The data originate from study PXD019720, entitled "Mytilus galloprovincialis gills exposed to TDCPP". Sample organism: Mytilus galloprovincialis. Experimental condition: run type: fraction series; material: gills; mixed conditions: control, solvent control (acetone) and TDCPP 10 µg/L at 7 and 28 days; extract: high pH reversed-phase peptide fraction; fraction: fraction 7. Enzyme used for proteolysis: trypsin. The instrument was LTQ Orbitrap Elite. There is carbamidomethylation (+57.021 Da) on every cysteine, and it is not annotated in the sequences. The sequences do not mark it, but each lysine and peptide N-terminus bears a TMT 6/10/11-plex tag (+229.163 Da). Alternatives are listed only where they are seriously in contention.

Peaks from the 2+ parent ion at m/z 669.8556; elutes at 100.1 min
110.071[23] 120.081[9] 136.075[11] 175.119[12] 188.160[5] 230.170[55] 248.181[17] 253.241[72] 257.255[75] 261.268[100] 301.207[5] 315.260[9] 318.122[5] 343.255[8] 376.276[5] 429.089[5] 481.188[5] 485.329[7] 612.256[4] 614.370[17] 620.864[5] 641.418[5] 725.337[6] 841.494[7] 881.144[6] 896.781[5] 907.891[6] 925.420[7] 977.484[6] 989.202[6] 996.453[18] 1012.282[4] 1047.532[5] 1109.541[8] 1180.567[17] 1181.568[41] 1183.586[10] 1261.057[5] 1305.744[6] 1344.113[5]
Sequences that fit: {"LAAEINYCR": "confident, 99%"}
Intensity explained: 27%
Cleavages seen: 7 of 8
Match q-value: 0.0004
Order taken from the database: Y7-C8
Ions assigned: 230.17 = tag ion, 996.45 = y8, 614.37 = b4, 175.12 = y1, 136.08 = imm. Y, 315.26 = a1, 343.26 = b1, 485.33 = b3, 925.42 = y7, 841.49 = b6, 725.34 = y5, 481.19 = y3-NH3, 318.12 = y2-NH3, 612.26 = y4